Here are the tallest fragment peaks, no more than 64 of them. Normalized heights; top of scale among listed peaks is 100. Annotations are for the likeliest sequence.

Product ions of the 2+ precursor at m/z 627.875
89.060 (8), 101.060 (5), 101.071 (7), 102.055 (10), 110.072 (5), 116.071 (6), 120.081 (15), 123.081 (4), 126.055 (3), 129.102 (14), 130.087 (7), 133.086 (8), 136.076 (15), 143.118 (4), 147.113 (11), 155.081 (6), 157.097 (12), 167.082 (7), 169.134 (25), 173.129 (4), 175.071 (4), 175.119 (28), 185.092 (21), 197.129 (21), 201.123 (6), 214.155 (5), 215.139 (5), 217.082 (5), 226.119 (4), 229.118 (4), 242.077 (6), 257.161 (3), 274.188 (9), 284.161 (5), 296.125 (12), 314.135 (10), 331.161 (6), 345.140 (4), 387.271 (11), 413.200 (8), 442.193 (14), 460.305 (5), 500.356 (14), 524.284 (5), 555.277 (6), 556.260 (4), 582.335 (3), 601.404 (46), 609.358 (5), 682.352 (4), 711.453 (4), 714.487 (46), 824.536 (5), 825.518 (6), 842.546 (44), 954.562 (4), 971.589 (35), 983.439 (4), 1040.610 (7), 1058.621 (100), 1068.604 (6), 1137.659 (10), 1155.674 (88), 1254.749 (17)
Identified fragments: 175.119 -> y1, 274.188 -> y2, 387.271 -> y3, 500.356 -> y4, 601.404 -> y5, 714.487 -> y6, 842.546 -> y7, 971.589 -> y8, 1058.621 -> y9, 1155.674 -> y10, 197.129 -> b2, 284.161 -> b3, 413.200 -> b4, 257.161 -> y2-NH3, 824.536 -> y7-H2O, 825.518 -> y7-NH3, 954.562 -> y8-NH3, 1040.610 -> y9-H2O, 1137.659 -> y10-H2O, 169.134 -> a2, 1254.749 -> precursor, 157.097 -> internal-PS-CO, 167.082 -> internal-PS-H2O, 185.092 -> internal-PS, 215.139 -> internal-LT, 217.082 -> internal-SE, 296.125 -> internal-PSE-H2O, 314.135 -> internal-PSE, 345.140 -> internal-SEQ, 442.193 -> internal-PSEQ, 555.277 -> internal-PSEQL, 101.071 -> Imm-Q, 102.055 -> Imm-E
Peptide call: VPSEQLTLLVR
Assignment confidence: 99%
Mods: none; Theoretical neutral mass: 1253.7343 Da; Bonds covered: 10 of 10; Observed mass: 1253.735 Da; Residues whose order the peaks leave open: none

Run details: The proteins underwent trypsin digestion. Acquisition was done on Q Exactive. Processing: isotope clusters collapsed and converted to charge 1; other peaks left as measured.